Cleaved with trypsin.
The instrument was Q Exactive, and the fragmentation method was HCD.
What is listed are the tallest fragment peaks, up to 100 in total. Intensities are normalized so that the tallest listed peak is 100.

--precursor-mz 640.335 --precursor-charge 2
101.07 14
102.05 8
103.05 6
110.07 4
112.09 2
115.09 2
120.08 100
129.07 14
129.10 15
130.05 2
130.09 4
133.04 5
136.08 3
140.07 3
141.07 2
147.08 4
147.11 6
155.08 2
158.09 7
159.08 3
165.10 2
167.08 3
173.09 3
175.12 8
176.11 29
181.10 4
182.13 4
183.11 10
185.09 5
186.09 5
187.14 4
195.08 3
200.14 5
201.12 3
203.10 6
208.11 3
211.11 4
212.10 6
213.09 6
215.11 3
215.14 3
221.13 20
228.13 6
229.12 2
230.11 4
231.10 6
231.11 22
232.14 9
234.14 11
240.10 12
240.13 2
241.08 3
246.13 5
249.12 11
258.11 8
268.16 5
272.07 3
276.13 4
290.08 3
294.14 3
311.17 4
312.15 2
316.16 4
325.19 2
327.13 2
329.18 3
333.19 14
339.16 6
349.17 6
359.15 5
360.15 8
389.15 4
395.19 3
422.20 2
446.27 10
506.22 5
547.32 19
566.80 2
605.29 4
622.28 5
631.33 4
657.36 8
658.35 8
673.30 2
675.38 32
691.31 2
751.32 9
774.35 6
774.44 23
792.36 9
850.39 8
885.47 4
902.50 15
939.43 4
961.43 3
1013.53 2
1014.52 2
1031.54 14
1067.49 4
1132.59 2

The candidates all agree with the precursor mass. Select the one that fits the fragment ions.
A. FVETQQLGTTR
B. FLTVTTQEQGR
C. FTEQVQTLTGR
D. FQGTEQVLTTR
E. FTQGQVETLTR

Option C, FTEQVQTLTGR.

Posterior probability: 99%
Labelled peaks: 175.12 [y1], 232.14 [y2], 333.19 [y3], 446.27 [y4], 547.32 [y5], 675.38 [y6], 774.44 [y7], 902.50 [y8], 1031.54 [y9], 1132.59 [y10], 566.80 [y10++], 249.12 [b2], 506.22 [b4], 605.29 [b5], 158.09 [y1-NH3], 215.11 [y2-NH3], 316.16 [y3-NH3], 657.36 [y6-H2O], 658.35 [y6-NH3], 885.47 [y8-NH3], 1013.53 [y9-H2O], 1014.52 [y9-NH3], 231.11 [b2-H2O], 360.15 [b3-H2O], 221.13 [a2], 631.33 [p-H2O++], 141.07 [int. TG-H2O], 159.08 [int. TG], 187.14 [int. TL-CO], 200.14 [int. QV-CO], 203.10 [int. TE-CO], 212.10 [int. QT-H2O], 213.09 [int. TE-H2O], 215.14 [int. TL], 228.13 [int. QV], 230.11 [int. QT], 231.10 [int. TE], 240.10 [int. EQ-H2O], 258.11 [int. EQ], 311.17 [int. VQT-H2O], 329.18 [int. VQT], 359.15 [int. TEQ], 101.07 [Q immonium], 102.05 [E immonium], 112.09 [R-NH3 immonium], 120.08 [F immonium]